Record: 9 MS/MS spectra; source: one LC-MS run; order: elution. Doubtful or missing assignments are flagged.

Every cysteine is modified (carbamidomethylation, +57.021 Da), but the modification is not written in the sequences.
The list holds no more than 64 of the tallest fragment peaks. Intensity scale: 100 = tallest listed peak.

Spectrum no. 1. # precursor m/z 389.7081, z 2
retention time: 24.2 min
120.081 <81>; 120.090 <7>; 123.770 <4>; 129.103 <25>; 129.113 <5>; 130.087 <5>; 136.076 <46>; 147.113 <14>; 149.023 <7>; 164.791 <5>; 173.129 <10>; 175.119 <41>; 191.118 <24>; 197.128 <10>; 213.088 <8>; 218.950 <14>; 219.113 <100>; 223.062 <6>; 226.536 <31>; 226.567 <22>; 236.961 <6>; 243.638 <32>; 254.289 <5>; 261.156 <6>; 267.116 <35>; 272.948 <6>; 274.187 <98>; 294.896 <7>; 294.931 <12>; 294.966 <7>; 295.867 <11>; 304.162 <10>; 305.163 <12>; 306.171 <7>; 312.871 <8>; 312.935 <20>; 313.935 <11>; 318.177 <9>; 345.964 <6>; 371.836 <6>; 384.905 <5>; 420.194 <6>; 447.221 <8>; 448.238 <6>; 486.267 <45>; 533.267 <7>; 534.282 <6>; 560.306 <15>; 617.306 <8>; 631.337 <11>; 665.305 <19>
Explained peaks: 147.113 [y1], 261.156 [y2], 318.177 [y3], 447.221 [y4], 560.306 [y5], 631.337 [y6], 219.113 [b2], 129.103 [y1-H2O], 130.087 [y1-NH3], 191.118 [a2], 120.081 [immonium F]
Assignment: FALEGNK
Probability correct: 0.95
Mods: none
Intensity explained: 32%

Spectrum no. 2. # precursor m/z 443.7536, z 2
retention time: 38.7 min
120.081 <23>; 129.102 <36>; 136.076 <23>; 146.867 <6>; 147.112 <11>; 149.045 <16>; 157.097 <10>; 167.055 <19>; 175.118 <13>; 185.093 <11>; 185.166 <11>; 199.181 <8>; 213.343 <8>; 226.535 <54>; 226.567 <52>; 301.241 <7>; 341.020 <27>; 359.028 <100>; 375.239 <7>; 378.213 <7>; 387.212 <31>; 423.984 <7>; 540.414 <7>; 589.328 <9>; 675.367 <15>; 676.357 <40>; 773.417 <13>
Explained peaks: 175.118 [y1], 375.239 [y3], 589.328 [y5], 676.357 [y6], 773.417 [y7], 387.212 [y7²⁺], 378.213 [y7-H2O²⁺]
Assignment: IPSVDLSR
Probability correct: 0.90
Mods: none
Intensity explained: 21%

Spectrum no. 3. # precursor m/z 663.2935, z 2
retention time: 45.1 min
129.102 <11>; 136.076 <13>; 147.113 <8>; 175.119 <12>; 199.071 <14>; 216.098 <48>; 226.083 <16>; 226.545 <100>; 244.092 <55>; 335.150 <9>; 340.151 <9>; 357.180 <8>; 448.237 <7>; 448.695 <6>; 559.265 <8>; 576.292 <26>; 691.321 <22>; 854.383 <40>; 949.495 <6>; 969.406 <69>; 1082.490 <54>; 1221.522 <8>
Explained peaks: none made
Assignment: unidentified

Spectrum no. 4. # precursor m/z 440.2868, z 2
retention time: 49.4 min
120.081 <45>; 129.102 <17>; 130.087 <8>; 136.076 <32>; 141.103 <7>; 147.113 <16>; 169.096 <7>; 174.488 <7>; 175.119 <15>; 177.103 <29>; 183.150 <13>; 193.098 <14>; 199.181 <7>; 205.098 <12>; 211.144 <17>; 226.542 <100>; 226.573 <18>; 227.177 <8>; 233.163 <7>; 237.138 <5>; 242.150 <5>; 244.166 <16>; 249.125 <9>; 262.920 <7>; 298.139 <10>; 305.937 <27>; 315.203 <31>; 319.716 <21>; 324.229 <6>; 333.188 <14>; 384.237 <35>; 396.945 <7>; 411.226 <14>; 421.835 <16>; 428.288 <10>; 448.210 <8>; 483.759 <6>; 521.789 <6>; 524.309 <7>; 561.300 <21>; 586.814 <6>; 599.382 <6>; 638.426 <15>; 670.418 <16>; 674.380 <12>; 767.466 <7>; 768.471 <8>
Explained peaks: 147.113 [y1], 315.203 [y3], 428.288 [y4], 638.426 [y6], 319.716 [y6²⁺], 242.150 [b3], 129.102 [y1-H2O], 130.087 [y1-NH3]
Assignment: GALPILPAK
Probability correct: 0.65

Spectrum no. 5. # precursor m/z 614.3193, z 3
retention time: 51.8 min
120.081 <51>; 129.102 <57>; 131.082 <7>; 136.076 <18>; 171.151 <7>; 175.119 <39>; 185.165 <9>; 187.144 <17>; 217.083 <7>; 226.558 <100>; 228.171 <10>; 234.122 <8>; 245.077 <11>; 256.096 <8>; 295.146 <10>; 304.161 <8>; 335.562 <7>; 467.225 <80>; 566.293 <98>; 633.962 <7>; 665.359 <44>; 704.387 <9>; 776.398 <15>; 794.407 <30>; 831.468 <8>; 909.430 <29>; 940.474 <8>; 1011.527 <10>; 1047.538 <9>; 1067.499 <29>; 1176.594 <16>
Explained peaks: none made
Assignment: no peptide assigned

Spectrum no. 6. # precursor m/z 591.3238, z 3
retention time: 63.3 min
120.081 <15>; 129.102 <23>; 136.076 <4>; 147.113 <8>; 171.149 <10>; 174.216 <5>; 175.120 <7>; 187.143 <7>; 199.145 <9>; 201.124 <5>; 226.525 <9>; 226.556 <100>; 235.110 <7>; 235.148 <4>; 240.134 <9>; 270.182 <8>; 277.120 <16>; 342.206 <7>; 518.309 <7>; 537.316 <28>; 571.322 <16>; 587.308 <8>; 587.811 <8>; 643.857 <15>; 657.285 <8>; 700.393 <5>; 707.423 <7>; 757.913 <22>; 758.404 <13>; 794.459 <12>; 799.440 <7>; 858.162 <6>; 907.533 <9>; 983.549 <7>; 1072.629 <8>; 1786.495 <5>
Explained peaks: 175.120 [y1], 587.308 [y10²⁺], 643.857 [y11²⁺], 700.393 [y12²⁺], 757.913 [y13²⁺], 799.440 [b14²⁺], 240.134 [b2-H2O], 587.811 [y10²⁺ isotope]
Assignment: EKDILALLESEREAR
Probability correct: 0.90
Mods: none
Intensity explained: 18%

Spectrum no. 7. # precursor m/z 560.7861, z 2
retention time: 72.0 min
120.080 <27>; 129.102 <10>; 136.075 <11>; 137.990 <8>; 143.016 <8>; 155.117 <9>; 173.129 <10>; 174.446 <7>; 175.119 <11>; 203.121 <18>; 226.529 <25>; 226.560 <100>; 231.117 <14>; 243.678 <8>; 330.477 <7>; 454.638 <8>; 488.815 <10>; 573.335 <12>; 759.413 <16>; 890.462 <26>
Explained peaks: 175.119 [y1], 573.335 [y5], 759.413 [y6], 890.462 [y7], 231.117 [b2], 203.121 [a2]
Assignment: VMMWVAIDR
Probability correct: 0.95
Mods: none
Intensity explained: 28%

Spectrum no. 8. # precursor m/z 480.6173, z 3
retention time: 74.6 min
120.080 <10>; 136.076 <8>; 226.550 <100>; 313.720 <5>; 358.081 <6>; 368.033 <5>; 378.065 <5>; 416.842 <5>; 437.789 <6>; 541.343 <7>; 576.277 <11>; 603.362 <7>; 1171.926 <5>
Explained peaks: 576.277 [y5], 541.343 [b4]
Assignment: KWLLPLLNGETR
Probability correct: 0.60

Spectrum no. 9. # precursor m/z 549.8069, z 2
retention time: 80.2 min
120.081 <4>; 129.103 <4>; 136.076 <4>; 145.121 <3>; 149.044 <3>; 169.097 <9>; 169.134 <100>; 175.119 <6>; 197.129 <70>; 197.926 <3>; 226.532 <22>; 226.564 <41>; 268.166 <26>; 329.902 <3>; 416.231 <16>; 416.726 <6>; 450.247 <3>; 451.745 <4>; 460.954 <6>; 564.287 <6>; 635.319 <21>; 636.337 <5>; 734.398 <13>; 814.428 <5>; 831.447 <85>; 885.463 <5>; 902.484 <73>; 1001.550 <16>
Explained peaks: none made
Assignment: none found

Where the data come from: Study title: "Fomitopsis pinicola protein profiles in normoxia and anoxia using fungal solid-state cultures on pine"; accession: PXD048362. Source organism: Fomitopsis pinicola. Enzymatic digestion was performed using trypsin. MS/MS acquired on Orbitrap Exploris 480.